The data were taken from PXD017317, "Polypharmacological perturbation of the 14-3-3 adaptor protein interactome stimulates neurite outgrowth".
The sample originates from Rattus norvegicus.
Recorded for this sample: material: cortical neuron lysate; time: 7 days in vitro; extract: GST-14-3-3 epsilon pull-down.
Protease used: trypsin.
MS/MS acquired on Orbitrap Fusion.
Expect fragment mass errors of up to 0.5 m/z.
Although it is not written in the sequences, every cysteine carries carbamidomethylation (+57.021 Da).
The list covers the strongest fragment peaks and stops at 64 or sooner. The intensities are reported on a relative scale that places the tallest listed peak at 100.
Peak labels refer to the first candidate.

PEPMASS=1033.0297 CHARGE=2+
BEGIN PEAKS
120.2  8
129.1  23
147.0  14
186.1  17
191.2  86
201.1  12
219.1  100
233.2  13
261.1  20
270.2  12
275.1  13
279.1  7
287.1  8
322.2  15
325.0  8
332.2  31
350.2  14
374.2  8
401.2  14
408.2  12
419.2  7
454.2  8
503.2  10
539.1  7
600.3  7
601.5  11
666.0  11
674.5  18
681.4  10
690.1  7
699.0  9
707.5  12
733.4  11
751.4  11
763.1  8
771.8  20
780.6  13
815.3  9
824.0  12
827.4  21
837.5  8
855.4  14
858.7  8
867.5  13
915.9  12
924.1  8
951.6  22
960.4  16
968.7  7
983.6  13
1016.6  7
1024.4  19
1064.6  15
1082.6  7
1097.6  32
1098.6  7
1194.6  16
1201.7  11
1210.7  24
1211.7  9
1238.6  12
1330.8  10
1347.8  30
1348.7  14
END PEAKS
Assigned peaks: 120.2 is immonium F, 129.1 is y1-H2O, 147.0 is y1, 191.2 is a2, 201.1 is b2-H2O, 219.1 is b2, 275.1 is y2, 332.2 is y3 or b3, 401.2 is b4-H2O, 419.2 is b4, 503.2 is y5, 600.3 is y6-NH3, 674.5 is y12^2, 780.6 is y14^2, 824.0 is y15^2, 827.4 is y8, 837.5 is b8-H2O, 855.4 is b8, 867.5 is y16^2 or b16^2, 924.1 is y17^2, 983.6 is y9, 1064.6 is b10-H2O, 1082.6 is b10, 1097.6 is y10, 1098.6 is y10 iso1, 1210.7 is y11, 1211.7 is y11 iso1, 1238.6 is b11, 1347.8 is y12, 1348.7 is y12 iso1
Shortlist: {"AFLSSPDHLNRPINGNGKQ": 0.99}
Modifications: none
Molecular formula: C89H141N29O28
Calculated monoisotopic mass: 2064.0501 Da
Share of listed intensity explained: 60%
Backbone bonds with an ion: 11 of 18
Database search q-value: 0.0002
Observed mass: 2064.045 Da
Order taken from the database: A1-F2, L3-S4, P6-D7, P12-N14, G15-G17